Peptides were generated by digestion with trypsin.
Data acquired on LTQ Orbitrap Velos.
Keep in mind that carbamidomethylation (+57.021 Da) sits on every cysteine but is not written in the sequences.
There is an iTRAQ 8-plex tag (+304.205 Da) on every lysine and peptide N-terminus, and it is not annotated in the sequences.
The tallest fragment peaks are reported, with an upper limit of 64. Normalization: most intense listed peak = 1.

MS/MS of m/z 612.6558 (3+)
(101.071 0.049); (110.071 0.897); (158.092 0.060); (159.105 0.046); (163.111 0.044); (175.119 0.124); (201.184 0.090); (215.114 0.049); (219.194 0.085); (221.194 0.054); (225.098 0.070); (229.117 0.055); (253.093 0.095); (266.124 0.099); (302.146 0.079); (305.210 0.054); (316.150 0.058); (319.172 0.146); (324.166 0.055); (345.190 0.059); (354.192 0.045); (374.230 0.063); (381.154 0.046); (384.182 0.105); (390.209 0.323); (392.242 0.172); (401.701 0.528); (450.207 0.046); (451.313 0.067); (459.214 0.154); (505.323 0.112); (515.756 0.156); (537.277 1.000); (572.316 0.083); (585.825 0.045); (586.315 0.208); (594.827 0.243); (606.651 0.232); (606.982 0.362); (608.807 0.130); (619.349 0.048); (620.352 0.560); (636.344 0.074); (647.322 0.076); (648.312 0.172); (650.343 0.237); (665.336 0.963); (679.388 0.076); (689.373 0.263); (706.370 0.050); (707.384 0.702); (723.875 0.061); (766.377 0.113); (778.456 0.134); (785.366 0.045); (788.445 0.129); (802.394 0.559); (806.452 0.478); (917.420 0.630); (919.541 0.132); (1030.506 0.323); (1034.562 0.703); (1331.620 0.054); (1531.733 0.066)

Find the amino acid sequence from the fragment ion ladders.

Precursor m/z = 612.6558, charge = 3+, neutral mass = 1834.946 Da.

y ladder, starting at 19.018 for water plus a proton, read from the C-terminus:
y1 175.119: +156.101 = R
y3 319.172: +144.053 = a gap that fits G + S (order open)
y4 390.209: +71.037 = A
y5 537.277: +147.068 = F
y6 665.336: +128.059 = Q
y7 802.394: +137.058 = H
y8 917.420: +115.026 = D
y9 1030.506: +113.086 = L/I
y? 1331.620: +301.114 = a gap that fits D + W (order open)
How far from the last y ion to MH+? 504.33 = a gap that fits L/I + S, or T + V, after taking off the terminal +304.21 (order open)

b fragments, read from the N-terminus, starting with one proton (1.007):
b1 392.242: +391.235 = S with the terminal +304.21
b2 505.323: +113.081 = L/I
b3 620.352: +115.029 = D
b4 707.384: +87.032 = S
b5 806.452: +99.068 = V
b6 919.541: +113.089 = L/I
b7 1034.562: +115.021 = D

Result: SLDSVLDHQFA[144.053 Da]R, incomplete where a mass is shown. Leu and Ile weigh the same, so both are written L.

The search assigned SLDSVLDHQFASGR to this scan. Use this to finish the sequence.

The gap of 144.053 is SG, calculated 144.053.
Peptide mass: 1834.948 Da (calculated).

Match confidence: 0.99
Marked peaks:
Imm-Q 101.071
Imm-H 110.071
y1-NH3 158.092
y1 175.119
y2-NH3 215.114
internal-DH-CO 225.098
internal-LD 229.117
internal-DH 253.093
internal-HQ 266.124
y3-NH3 302.146
whole tag 305.210
internal-LDS 316.150
y3 319.172
y6-H2O++ 324.166
internal-DHQ 381.154
y4 390.209
b1 392.242
y7++ 401.701
y8-H2O++ 450.207
y8++ 459.214
b2 505.323
y9++ 515.756
y5 537.277
b8++ 586.315
precursor-H2O+++ 606.651
precursor-NH3+++ 606.982
y11++ 608.807
b3 620.352
y6-H2O 647.322
y6-NH3 648.312
b9++ 650.343
y6 665.336
a4 679.388
b4-H2O 689.373
b4 707.384
b10++ 723.875
a5 778.456
y7-NH3 785.366
b5-H2O 788.445
y7 802.394
b5 806.452
y8 917.420
b6 919.541
y9 1030.506
b7 1034.562
y12 1331.620